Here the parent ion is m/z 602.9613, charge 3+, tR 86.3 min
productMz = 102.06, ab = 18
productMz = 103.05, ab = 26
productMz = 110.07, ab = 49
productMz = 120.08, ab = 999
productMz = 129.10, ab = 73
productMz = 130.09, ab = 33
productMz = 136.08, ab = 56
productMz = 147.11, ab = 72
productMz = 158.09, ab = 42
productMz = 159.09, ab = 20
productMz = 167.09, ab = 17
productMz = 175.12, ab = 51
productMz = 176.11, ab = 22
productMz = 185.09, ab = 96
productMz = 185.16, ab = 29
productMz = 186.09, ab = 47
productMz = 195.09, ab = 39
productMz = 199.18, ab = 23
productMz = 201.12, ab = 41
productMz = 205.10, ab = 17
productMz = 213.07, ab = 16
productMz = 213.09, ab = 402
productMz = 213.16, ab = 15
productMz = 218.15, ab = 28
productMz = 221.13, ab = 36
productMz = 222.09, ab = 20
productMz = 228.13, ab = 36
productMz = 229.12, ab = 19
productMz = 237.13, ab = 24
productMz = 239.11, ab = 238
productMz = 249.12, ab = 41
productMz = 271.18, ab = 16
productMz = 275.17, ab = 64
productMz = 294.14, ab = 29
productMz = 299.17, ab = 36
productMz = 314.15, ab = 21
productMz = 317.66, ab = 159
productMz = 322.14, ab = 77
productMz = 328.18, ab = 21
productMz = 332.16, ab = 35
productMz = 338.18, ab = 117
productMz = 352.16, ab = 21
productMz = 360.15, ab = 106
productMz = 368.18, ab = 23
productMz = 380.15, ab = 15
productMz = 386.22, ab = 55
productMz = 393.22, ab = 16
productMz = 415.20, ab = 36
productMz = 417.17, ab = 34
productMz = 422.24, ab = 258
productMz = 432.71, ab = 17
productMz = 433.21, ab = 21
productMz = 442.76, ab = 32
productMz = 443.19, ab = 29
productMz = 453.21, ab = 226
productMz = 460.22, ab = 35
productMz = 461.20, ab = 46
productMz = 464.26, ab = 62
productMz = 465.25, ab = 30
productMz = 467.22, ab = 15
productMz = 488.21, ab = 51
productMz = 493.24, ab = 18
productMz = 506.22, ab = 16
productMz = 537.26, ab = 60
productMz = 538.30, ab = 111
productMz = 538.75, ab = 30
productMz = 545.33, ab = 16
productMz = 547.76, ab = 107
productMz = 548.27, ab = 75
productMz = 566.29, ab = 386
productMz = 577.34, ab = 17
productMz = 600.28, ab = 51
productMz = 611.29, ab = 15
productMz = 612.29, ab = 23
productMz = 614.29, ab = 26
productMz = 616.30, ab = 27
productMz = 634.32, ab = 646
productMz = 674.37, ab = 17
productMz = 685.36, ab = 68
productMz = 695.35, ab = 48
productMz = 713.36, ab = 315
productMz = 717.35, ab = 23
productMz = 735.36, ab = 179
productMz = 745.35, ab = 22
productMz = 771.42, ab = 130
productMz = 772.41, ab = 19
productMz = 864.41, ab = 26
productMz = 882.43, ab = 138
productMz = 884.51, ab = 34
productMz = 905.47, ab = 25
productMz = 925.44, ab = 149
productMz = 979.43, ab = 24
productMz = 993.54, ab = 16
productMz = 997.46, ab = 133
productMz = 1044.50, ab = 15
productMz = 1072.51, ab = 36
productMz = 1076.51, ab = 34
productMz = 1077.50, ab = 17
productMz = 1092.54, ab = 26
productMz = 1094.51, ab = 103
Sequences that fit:
- THVDIFPDFTPDFGAK | firm
Precursor error: -0.2 ppm; Cleavages seen: 14 of 15; Measured neutral mass: 1805.862 Da; Order not fixed by the main ion series: T1-H2
Peaks accounted for: imm(F) = 120.08; y6 = 634.32; internal PD = 213.09; b5 = 566.29; b6 = 713.36; y4 = 422.24; b2 = 239.11; b4 = 453.21; y7 = 735.36; y6 2+ = 317.66; b8 = 925.44; y8 = 882.43; y9 = 997.46; b3 = 338.18; a5 = 538.30; y10 2+ = 547.76; internal FPD = 360.15; y10 = 1094.51; internal PD-CO = 185.09; y1-H2O = 129.10; y1 = 147.11; a6 = 685.36; y3 = 275.17; y5 = 537.26; internal PDFGA = 488.21; imm(H) = 110.07; b6-H2O = 695.35; internal PDFT = 461.20; y2-NH3 = 201.12; internal FT = 249.12; b9 = 1072.51; internal FT-CO = 221.13; y10-H2O = 1076.51; internal PDFG = 417.17; y1-NH3 = 130.09; internal HVDI = 465.25; y10-H2O 2+ = 538.75; y2 = 218.15; y8-H2O = 864.41; internal HV = 237.13; y7 2+ = 368.18; internal HVD = 352.16; internal VDI = 328.18; y8-NH3 2+ = 433.21; internal DI = 229.12; internal FG = 205.10; y8-H2O 2+ = 432.71

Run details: The sample is from Marchantia polymorpha. The sample: run type: fraction series; material: thallus with rhizoids; pooled conditions: Tak-1, Tak-2, Mpfer-1, Mpmri-1; extract: strong cation exchange fractionation; fraction: SCX fraction 8. Digestion enzyme: trypsin. Recorded with HCD fragmentation (instrument: Q Exactive Plus).